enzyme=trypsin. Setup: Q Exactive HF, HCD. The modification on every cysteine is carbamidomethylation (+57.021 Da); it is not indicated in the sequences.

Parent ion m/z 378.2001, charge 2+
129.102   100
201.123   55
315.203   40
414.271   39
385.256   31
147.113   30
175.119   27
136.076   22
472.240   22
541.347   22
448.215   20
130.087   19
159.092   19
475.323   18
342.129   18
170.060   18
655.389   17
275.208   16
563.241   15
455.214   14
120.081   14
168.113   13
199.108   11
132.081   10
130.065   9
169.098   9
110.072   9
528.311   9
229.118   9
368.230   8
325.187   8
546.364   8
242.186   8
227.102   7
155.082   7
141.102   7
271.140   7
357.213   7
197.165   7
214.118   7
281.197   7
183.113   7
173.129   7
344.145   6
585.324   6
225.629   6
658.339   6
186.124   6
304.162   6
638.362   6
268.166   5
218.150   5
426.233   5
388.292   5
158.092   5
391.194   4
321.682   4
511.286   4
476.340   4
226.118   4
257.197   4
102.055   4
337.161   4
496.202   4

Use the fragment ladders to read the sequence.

From precursor m/z 378.2001 and charge 2+, the neutral mass comes to 754.386 Da.

The y ions, taken from the C-terminus, build up from water plus a proton (19.018):
y1 147.113: +128.095 = K
y 414.271: +267.158 = an unresolved gap
y 658.339: +244.068 = a gap (could be D + E, in either order)
Last y -> MH+ (whole peptide): 97.05 = P

b series, N-terminal end first, starting from the mass of a proton (1.007):
b2 227.102: +226.095 = a gap (could be E + P, in either order)
b3 342.129: +115.027 = D
b5 496.202: +154.073 = a gap (could be G + P, in either order)
What is left from the last b ion to MH+ less water: 241.18 = a gap (could be K + L/I, in either order)

Across the two ladders, b 227.102 to the complement of y 658.339: 129.04 = E
Across the two ladders, b 496.202 to the complement of y 147.113: 113.09 = L/I

Sequence with mass gaps: PED[gap 154.073]LK. L is written for L/I.

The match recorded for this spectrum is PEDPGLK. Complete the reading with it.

PG weighs 154.074, for the gap of 154.073.
Whole peptide: calculated 754.386 Da, measured 754.386.

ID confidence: high, 95%
Annotation: 102.055 is immonium E, 129.102 is y(1)-H2O, 130.087 is y(1)-NH3, 147.113 is y(1), 199.108 is a(2), 227.102 is b(2), 242.186 is y(2)-H2O, 342.129 is b(3), 414.271 is y(4), 496.202 is b(5), 511.286 is y(5)-H2O, 658.339 is y(6)